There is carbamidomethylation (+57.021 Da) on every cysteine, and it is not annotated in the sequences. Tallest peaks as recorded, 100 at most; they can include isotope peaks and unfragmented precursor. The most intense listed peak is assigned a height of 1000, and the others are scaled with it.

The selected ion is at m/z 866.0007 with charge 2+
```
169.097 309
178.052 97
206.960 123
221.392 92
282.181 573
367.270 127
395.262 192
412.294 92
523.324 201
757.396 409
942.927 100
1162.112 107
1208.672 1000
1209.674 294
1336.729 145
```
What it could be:
  PALLQPLLQPAGSGAAAR	90%
Precursor error: +1.7 ppm
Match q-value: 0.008
Protein match: Uncharacterized protein (CHLRE_16g650700v5, A0A2K3CST5)
Protein positions: 583-600
Taxon: Chlamydomonas reinhardtii
Observed mass: 1729.987 Da
Fragment matches:
m/z 757.396: y9+
m/z 1208.672: y13+
m/z 1336.729: y14+
m/z 169.097: b2+
m/z 282.181: b3+
m/z 395.262: b4+
m/z 523.324: b5+
m/z 367.270: a4+
m/z 1209.674: y13+ M+1

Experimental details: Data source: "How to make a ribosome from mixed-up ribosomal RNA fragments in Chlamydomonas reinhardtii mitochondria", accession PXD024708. Source organism: Chlamydomonas reinhardtii. The peptides result from digestion with trypsin. The experiment used Q Exactive as its mass spectrometer.